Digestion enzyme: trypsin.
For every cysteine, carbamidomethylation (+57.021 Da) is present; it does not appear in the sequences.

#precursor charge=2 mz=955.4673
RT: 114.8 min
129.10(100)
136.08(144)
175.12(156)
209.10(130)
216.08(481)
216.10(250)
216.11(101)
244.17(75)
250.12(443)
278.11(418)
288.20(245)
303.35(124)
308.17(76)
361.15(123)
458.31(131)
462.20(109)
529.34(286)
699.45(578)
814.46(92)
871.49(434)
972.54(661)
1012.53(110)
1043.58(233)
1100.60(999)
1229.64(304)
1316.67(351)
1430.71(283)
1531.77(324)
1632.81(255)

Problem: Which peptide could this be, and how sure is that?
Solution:
* NYTTNSEGATGDGIAAVLR	99%

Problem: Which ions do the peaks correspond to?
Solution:
175.12,y1 +R
288.20,y2 +L
458.31,y4 +AV
529.34,y5 +A
699.45,y7 +GI
871.49,y9 +GD
972.54,y10 +T
1043.58,y11 +A
1100.60,y12 +G
1229.64,y13 +E
1316.67,y14 +S
1430.71,y15 +N
1531.77,y16 +T
1632.81,y17 +T
278.11,b2 +NY
361.15,b3-H2O
462.20,b4-H2O
250.12,a2
216.10,internal TN
136.08,immonium Y

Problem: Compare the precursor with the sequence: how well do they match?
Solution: Error in ppm: +1.2 (calculated m/z 955.4661).

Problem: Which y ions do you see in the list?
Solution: y1, y2, y4, y5, y7, y9, y10, y11, y12, y13, y14, y15, y16 and y17.

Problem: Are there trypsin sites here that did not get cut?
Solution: Zero missed sites.

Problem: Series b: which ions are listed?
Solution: b2.